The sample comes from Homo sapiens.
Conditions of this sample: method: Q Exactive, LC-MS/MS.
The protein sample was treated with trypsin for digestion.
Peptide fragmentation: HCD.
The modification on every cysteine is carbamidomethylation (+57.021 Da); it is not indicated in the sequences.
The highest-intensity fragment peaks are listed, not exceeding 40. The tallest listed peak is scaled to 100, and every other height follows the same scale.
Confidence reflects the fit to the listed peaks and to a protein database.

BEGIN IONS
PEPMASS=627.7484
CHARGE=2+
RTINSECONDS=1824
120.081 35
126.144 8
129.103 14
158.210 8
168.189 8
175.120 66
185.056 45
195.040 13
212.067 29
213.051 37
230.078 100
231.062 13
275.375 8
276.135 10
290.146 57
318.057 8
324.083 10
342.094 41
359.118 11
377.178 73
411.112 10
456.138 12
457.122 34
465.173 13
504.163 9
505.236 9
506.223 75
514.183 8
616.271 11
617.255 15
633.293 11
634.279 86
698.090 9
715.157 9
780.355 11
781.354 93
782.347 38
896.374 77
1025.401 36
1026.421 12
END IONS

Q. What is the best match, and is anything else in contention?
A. DNEDFQESN(deam)R (confidence 99%)

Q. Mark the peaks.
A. 120.08 immonium F; 175.12 y1; 212.07 b2-H2O; 213.05 b2-NH3; 230.08 b2; 276.14 int. FQ; 290.15 y2; 342.09 b3-NH3; 359.12 b3; 377.18 y3; 456.14 b4-H2O; 457.12 b4-NH3; 506.22 y4; 616.27 y5-H2O; 617.26 y5-NH3; 634.28 y5; 781.35 y6; 896.37 y7; 1025.40 y8